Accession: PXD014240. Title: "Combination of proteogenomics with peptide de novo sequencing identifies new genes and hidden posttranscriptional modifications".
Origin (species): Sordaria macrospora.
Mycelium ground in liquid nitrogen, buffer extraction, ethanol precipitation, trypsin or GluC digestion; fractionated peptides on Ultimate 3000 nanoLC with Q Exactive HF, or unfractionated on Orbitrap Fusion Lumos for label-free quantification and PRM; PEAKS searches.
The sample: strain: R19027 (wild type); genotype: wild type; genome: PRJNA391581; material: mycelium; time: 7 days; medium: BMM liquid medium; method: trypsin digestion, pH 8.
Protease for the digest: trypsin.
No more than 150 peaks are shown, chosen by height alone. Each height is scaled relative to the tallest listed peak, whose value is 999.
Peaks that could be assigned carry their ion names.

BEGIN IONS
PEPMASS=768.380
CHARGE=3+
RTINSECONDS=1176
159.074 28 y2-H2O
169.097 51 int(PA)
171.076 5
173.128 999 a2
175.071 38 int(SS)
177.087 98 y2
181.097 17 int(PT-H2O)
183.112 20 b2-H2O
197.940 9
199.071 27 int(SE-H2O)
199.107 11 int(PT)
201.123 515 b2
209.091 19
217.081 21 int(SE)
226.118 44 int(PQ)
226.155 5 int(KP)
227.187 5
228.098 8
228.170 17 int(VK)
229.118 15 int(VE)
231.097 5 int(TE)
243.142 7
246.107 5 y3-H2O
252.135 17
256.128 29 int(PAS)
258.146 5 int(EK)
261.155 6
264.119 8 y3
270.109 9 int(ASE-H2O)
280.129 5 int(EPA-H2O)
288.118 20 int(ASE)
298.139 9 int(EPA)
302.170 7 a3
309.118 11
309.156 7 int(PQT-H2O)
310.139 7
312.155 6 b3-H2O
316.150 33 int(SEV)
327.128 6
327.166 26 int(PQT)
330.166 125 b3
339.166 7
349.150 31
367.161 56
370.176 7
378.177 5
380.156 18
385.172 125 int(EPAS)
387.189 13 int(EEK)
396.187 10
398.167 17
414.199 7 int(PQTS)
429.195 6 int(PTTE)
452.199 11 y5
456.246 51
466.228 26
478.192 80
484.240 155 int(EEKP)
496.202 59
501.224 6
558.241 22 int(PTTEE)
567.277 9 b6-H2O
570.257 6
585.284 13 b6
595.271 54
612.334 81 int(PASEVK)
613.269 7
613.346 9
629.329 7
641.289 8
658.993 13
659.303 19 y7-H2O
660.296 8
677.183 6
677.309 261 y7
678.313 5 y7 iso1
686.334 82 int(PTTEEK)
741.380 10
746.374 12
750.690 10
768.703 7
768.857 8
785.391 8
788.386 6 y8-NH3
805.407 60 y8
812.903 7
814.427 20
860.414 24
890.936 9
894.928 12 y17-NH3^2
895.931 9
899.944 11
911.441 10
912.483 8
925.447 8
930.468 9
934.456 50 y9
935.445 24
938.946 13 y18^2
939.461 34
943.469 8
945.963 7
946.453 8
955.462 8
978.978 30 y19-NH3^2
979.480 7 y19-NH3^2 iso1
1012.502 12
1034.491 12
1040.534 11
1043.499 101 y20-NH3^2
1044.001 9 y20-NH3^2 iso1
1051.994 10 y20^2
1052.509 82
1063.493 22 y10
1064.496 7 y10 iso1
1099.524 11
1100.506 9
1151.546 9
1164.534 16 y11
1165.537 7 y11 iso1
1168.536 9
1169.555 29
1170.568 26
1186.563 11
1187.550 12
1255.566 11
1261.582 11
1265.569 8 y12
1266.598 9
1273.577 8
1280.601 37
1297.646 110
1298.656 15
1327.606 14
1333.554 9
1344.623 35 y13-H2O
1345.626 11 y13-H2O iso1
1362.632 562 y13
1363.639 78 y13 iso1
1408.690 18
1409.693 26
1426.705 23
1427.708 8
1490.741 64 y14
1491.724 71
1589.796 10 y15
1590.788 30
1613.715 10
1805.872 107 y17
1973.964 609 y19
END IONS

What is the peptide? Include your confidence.
TVEPASEVKPTTEEKPQTSSSA - high, 99%

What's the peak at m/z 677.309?
m/z 677.309 is identified as y7, representing the last 7 residues (PQTSSSA), charge 1+.